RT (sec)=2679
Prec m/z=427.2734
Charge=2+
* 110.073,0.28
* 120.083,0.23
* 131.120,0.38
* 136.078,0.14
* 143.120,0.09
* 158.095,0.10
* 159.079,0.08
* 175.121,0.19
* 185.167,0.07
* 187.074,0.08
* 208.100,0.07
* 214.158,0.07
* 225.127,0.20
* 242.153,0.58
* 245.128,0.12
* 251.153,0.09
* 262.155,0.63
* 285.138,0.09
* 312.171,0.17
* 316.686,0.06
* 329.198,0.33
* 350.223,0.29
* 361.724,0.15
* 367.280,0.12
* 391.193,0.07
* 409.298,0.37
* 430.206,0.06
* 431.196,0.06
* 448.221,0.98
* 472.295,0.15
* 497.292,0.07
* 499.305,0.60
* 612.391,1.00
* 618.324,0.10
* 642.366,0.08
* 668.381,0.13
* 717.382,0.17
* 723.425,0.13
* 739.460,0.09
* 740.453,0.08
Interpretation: LQIGIPGR, almost certain
Modifications: none | Formula: C38H68N12O10 | Calculated monoisotopic mass: 852.5181 Da | Mass error: +16.5 ppm | Share of listed intensity explained: 39% | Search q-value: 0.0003 | From protein: Endonuclease MutS2 (mutSB, A0A1D2L830) | Species: Brochothrix thermosphacta | Observed mass: 852.532 Da
Ions assigned:
mz,ion
612.391,y6
499.305,y5
242.153,b2
329.198,y3
225.127,b2-NH3
175.121,y1
312.171,y3-NH3
723.425,y7-NH3
158.095,y1-NH3
740.453,y7
214.158,a2
Probable second peptide in the scan: VLHFYGIGESR, 3+, precursor 426.57. Ions: y2 262.155, b3 350.223, y4 448.221, b4 497.292, b6 717.382

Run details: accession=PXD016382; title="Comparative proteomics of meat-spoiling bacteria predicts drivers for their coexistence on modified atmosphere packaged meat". Experimental condition: material: bacterial cells; medium: meat simulation medium; time: exponential growth phase. Proteolysis: trypsin. The measurements used Q Exactive HF-X as the mass spectrometer and HCD for fragmentation.